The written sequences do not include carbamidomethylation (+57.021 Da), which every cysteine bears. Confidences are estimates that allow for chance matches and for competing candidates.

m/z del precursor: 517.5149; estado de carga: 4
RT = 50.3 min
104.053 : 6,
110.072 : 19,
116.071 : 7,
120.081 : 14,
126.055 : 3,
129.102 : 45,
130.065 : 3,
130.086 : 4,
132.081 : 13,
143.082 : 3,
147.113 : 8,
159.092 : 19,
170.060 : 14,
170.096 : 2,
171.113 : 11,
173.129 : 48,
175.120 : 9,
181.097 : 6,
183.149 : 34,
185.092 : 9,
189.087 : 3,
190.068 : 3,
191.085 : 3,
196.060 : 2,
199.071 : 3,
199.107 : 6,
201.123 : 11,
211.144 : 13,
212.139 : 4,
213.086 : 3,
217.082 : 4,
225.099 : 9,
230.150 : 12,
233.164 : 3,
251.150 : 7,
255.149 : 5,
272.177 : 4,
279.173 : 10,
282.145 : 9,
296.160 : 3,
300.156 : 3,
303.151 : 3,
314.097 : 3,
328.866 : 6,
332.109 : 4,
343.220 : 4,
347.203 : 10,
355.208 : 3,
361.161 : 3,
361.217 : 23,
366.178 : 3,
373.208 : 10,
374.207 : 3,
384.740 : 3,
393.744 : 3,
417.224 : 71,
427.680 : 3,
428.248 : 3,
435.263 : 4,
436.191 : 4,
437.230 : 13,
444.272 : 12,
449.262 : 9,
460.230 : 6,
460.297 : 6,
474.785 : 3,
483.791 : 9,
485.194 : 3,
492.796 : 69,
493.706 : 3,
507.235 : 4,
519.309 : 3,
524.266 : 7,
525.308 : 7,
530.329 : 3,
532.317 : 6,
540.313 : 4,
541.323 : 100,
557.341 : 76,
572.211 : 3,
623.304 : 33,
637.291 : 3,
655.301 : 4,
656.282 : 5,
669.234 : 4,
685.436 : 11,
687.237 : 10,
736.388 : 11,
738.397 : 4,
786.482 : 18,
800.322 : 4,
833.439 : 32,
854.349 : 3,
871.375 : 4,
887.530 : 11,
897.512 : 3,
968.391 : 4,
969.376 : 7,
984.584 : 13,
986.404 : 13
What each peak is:
104.053	Imm-M
110.072	Imm-H
159.092	Imm-W
171.113	int(PT-28)
175.120	y1
181.097	int(PT-18)
183.149	int(PL-28)
185.092	int(DP-28)
189.087	int(TD-28)
199.071	int(TD-18)
199.107	int(PT)
211.144	int(PL)
212.139	int(TK-18)
213.086	int(DP)
217.082	int(TD)
225.099	int(HS)
230.150	int(TK)
251.150	int(LH)
272.177	a2
279.173	y5^2
282.145	int(PTT-18)
296.160	int(PPT)
300.156	int(PTT)
314.097	int(TDD-18)
328.866	y9^3
332.109	int(TDD)
343.220	y6^2
347.203	y3
361.217	y10^3
384.740	y7-18^2
393.744	y7^2
428.248	int(PTTK)
435.263	y8-18^2
436.191	b7^2
437.230	b3
444.272	y8^2
483.791	y9-18^2
492.796	y9^2
493.706	b8^2
524.266	b4
532.317	y10-18^2
540.313	y5-17
541.323	y10^2
557.341	y5
637.291	b5-18
655.301	b5
685.436	y6
786.482	y7
871.375	b7
887.530	y8
968.391	b8-18
984.584	y9
986.404	b8
Sequences that fit:
- WLHSMTDDPPTTKPLTAR: high, 99%
Chemical formula: C91H143N25O28S; Calculated mass: 2066.0255 Da; Intensity explained: 59%; Bonds covered: 12 of 17; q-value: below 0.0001; From protein: NADH dehydrogenase [ubiquinone] 1 alpha subcomplex subunit 12 (NDUFA12, Q9UI09); Precursor neutral mass: 2066.030 Da
Apparently also in the isolation window: SLPIYSPEK (2+), giving y1 147.113, b2 201.123, y3 373.208, y5 623.304, y6 736.388, y7 833.439

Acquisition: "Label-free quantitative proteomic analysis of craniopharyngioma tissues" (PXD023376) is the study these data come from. Source species: Homo sapiens. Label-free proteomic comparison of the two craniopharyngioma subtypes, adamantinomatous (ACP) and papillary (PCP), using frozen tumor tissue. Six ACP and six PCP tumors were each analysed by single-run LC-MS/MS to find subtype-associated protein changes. Frozen tumor tissue digested with trypsin; label-free nanoLC-MS/MS on Ultimate 3000 RSLC with EASY-Spray C18 50 cm column coupled to Q Exactive Plus, data-dependent top-15 HCD acquisition. Sample conditions: material: tumor tissue; clinical group: papillary craniopharyngioma. The digestion used trypsin. Fragment spectra were generated by HCD and measured on Q Exactive Plus.